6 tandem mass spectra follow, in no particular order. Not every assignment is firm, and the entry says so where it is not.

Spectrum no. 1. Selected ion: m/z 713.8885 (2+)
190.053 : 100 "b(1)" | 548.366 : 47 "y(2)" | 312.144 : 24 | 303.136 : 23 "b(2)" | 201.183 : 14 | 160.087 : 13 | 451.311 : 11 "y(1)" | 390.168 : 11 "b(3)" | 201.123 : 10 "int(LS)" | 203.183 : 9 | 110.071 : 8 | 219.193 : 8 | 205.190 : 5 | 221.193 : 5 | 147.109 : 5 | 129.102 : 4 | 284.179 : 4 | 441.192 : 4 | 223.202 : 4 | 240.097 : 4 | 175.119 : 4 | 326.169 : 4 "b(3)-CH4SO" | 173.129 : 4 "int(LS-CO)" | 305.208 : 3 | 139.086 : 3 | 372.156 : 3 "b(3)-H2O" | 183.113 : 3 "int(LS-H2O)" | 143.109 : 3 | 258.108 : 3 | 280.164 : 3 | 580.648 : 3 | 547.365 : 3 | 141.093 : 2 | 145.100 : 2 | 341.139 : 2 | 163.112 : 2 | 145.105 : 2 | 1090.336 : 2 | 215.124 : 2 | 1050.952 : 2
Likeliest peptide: (+42.01)-M(+15.99)LSSTSTIPK(+304.21)
How sure: confident, 98%
PTMs: acetylation on the N-terminus, oxidation on M1 and an iTRAQ 8-plex tag on K10 | Error: -4.7 ppm | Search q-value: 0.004 | Order not fixed by the main ion series: S4-I8

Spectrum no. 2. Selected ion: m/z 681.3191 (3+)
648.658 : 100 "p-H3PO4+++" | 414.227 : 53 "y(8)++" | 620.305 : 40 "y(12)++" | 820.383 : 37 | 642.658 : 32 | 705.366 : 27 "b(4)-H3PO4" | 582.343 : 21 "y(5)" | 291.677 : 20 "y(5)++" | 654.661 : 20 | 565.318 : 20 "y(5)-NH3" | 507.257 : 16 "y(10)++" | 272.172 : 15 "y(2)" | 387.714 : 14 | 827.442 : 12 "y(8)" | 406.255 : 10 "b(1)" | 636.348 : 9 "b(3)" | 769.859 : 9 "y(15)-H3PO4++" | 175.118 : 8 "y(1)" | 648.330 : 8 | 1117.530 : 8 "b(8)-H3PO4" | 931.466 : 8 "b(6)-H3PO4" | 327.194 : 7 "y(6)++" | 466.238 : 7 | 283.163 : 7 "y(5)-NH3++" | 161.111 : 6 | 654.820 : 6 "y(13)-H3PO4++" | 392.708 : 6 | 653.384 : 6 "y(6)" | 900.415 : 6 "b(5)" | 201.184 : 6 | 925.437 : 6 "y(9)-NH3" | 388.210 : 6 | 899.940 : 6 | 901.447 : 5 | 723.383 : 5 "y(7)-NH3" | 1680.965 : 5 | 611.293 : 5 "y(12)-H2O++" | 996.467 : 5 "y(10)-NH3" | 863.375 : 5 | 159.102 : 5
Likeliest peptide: (+304.21)-TTES(+79.97)PEADSSAPGRPR
How sure: confident, 99%
PTMs: an iTRAQ 8-plex tag on the N-terminus and phosphorylation on S4 | Error: -3.2 ppm | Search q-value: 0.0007 | Order not fixed by the main ion series: T2-E3, A7-D8, P12-R14

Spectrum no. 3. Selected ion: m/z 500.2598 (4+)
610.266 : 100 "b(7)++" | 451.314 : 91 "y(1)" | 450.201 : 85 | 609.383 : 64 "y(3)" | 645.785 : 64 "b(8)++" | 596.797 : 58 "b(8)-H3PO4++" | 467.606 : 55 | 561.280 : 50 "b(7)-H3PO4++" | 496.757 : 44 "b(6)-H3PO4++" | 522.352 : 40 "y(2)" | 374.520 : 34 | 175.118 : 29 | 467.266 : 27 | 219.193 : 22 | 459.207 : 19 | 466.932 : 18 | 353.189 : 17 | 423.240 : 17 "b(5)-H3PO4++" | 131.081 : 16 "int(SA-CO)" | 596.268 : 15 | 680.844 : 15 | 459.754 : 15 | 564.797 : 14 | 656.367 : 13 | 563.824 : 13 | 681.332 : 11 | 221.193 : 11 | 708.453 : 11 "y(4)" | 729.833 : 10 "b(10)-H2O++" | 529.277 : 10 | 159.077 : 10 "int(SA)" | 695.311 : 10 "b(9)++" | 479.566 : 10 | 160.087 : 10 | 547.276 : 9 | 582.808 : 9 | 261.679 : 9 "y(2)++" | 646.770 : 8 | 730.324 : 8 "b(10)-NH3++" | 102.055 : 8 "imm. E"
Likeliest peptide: (+304.21)-VRSES(+79.97)M(+15.99)EAVSAK(+304.21)
How sure: likely, 80%
Next best: (+304.21)-VRS(+79.97)ESM(+15.99)EAVSAK(+304.21) (unlikely, 20%)
Same sequence; the site is what is uncertain.

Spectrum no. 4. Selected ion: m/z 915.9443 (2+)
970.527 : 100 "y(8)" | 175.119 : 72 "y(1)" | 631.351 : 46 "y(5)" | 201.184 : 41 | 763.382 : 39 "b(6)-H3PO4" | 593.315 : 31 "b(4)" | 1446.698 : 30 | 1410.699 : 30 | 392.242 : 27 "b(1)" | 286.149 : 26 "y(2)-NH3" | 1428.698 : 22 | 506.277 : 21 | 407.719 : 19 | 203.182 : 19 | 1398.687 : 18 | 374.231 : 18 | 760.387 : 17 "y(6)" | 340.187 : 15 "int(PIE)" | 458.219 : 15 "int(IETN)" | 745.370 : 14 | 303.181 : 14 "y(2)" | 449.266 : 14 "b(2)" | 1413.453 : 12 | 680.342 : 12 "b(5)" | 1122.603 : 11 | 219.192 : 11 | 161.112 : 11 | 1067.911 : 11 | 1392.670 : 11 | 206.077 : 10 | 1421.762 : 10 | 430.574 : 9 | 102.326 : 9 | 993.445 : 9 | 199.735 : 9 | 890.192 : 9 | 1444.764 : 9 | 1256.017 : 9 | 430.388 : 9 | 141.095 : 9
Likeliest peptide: (+304.21)-SGGSST(+79.97)PIETNLQR
How sure: probable, 95%
PTMs: an iTRAQ 8-plex tag on the N-terminus and phosphorylation on T6 | Error: -4.7 ppm | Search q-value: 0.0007 | Order not fixed by the main ion series: G3-S4, P7-I8, T10-L12

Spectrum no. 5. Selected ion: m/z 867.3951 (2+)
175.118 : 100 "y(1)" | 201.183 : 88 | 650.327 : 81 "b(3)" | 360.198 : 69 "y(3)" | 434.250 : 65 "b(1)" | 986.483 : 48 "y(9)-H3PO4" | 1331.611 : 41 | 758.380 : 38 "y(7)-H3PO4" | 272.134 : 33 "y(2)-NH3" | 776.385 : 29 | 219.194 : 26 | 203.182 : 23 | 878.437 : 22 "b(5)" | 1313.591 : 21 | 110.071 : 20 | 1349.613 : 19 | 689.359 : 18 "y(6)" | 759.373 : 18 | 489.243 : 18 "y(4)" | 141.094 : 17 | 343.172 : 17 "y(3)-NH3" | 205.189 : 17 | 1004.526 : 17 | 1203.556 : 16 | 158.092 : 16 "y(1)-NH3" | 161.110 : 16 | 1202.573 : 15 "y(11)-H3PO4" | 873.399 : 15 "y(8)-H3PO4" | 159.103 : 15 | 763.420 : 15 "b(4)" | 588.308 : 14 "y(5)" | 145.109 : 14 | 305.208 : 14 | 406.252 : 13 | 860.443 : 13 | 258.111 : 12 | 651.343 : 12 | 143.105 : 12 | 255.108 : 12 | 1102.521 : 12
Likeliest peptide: (+304.21)-ETDIDS(+79.97)TVEANR
How sure: probable, 85%
Next best: (+304.21)-ETDIDST(+79.97)VEANR (unlikely, 10%)
Same sequence; the site is what is uncertain.
PTMs: an iTRAQ 8-plex tag on the N-terminus and phosphorylation on S6 | Error: -3.9 ppm | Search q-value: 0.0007 | Order not fixed by the main ion series: T2-D3, A10-N11

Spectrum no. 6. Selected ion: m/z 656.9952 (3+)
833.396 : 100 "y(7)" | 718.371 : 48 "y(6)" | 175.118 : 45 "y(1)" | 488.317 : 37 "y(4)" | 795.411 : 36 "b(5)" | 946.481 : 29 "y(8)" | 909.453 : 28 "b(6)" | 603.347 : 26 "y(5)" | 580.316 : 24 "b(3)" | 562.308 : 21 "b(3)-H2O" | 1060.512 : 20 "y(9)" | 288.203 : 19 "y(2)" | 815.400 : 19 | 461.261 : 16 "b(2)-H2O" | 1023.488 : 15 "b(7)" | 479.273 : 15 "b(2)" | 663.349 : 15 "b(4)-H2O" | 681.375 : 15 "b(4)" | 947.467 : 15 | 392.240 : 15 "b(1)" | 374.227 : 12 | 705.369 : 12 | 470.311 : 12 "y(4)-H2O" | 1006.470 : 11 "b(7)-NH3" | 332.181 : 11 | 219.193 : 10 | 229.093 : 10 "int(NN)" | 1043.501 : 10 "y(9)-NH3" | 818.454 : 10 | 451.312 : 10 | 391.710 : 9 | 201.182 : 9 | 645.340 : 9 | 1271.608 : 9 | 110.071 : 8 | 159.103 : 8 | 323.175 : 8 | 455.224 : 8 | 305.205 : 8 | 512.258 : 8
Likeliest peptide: (+304.21)-SSTTNNNLDDDTVLR
How sure: confident, 99%
PTMs: an iTRAQ 8-plex tag on the N-terminus | Error: -3.3 ppm | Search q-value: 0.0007 | Order not fixed by the main ion series: T12-V13

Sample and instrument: Species: Phaeodactylum tricornutum. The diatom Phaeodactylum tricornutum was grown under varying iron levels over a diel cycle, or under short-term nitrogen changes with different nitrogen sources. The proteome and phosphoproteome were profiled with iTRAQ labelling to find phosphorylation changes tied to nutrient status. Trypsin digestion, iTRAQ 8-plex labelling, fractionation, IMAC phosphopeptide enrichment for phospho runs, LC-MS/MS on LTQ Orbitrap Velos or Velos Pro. Protein digestion was performed with trypsin. MS instrument: LTQ Orbitrap Velos.